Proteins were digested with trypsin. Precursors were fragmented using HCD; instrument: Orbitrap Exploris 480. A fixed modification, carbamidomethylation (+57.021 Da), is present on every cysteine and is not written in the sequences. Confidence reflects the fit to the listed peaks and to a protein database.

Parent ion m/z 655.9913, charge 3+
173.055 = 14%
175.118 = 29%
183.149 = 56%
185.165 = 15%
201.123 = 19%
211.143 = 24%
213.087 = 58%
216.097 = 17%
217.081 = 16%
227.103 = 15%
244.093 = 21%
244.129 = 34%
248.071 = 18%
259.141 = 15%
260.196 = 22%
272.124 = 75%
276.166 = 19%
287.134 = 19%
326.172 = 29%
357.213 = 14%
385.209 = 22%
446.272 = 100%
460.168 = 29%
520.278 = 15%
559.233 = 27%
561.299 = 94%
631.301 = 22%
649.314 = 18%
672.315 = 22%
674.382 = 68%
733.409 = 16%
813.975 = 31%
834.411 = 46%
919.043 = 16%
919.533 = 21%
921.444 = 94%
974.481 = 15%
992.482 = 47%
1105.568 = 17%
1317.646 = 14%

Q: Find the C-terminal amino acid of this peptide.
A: R, that is, arginine.

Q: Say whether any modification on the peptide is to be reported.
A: Yes, this peptide has deamidation on N1.

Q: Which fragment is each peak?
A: y1 +R 175.12, y2 +T 276.17, y4 +GI 446.27, y5 +D 561.30, y6 +L 674.38, y7 +C 834.41, y8 +S 921.44, y9 +A 992.48, y10 +L 1105.57, y12 +PD 1317.65, b2 +N(deam)G 173.06, b3 +V 272.12, b4 +I 385.21, b6 +YT 649.31, b9 +PDL 974.48, y2-NH3 259.14, b6-H2O 631.30, a3 244.13, a4 357.21, int(PD) 213.09, int(SC) 248.07, int(PDL) 326.17

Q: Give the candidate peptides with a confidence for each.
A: N(deam)GVIYTPDLASCLDGITR
ID confidence: high, 98%

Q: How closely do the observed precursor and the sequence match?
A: The calculated m/z comes out at 655.9911, for an error of +0.4 ppm.

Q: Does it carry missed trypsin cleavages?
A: None.

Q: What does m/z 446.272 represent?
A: The signal at m/z 446.272 corresponds to y4, namely the last 4 residues (GITR), charge 1+.